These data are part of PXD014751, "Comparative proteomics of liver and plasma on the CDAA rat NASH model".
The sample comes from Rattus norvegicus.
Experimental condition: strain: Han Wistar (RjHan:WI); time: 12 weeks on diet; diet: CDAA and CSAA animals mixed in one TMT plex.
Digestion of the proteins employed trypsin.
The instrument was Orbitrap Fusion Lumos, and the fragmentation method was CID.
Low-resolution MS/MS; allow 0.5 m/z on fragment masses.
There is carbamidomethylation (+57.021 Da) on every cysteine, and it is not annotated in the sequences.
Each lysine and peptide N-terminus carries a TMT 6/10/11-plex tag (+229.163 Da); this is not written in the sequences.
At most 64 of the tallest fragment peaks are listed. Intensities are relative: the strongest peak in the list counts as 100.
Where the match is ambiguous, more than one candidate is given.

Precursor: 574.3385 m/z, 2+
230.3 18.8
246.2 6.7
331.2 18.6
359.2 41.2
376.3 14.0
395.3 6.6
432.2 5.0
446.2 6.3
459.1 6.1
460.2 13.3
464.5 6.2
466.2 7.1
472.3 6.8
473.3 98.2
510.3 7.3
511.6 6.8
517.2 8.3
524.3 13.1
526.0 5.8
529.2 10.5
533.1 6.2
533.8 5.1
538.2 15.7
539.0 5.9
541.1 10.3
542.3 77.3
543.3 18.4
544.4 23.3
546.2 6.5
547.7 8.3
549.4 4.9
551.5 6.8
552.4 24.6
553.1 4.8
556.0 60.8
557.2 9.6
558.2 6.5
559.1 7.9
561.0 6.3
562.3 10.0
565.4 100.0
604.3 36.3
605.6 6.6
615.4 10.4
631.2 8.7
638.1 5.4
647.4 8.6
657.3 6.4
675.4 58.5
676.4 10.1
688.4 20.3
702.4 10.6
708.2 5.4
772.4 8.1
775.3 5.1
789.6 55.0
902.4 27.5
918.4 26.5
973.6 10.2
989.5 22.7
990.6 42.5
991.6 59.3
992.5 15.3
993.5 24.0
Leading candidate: ETGSAPK 99%
Chemical formula: C44[13C]8H88N10[15N]2O16; Precursor error: -2.3 ppm; Explained intensity: 45%; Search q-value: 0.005; Order taken from the database: none
Fragment assignments:
* 376.3 = y1
* 473.3 = y2
* 544.4 = y3
* 631.2 = y4
* 688.4 = y5
* 789.6 = y6
* 395.3 = y6++
* 359.2 = b1
* 460.2 = b2
* 517.2 = b3
* 604.3 = b4
* 675.4 = b5
* 772.4 = b6
* 657.3 = b5-H2O
* 331.2 = a1
* 432.2 = a2
* 647.4 = a5
* 565.4 = precursor-H2O++
* 676.4 = b5 iso1